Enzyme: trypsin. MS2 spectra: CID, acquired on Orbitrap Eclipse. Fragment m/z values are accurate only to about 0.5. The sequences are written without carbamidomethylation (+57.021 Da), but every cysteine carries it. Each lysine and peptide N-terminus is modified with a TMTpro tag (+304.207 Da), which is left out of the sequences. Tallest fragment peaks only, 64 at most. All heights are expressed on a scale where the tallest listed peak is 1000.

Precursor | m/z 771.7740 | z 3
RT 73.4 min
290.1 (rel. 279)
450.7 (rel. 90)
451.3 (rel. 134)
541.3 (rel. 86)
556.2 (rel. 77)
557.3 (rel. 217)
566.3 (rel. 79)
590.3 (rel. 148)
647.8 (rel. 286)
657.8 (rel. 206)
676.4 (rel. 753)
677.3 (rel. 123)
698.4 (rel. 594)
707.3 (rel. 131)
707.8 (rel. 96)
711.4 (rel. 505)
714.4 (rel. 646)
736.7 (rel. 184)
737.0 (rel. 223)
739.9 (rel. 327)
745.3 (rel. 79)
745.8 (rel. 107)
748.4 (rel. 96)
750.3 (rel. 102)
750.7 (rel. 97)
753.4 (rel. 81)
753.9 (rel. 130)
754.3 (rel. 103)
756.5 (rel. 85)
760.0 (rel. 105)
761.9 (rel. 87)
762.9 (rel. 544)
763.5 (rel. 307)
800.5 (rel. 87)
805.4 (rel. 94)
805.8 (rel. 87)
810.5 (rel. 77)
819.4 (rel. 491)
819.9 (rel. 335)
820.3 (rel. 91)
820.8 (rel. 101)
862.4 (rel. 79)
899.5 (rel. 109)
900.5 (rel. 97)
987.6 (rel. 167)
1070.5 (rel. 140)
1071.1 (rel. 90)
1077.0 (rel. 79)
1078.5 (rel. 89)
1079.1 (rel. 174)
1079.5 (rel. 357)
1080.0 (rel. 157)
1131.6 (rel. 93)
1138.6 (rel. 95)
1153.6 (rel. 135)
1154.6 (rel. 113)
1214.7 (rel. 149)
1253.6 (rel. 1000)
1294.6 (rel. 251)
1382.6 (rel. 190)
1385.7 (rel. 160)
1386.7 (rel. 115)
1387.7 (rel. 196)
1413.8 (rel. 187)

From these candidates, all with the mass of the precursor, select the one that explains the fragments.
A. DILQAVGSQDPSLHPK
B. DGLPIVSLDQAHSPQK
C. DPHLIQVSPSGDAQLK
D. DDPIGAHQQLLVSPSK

B - DGLPIVSLDQAHSPQK. The b and y ion matches total 1 for A, 14 for B, 3 for C and 4 for D.

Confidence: 0.99
Peak assignments: 451.3 [y1], 590.3 [b3], 676.4 [y3], 677.3 [y3 13C], 698.4 [b11-H2O^2], 707.3 [b11^2], 745.3 [y4-H2O], 763.5 [y4], 800.5 [b5], 810.5 [b13-H2O^2], 819.4 [b13^2], 862.4 [y13^2], 899.5 [b6], 1214.7 [b9 or y8], 1413.8 [b11]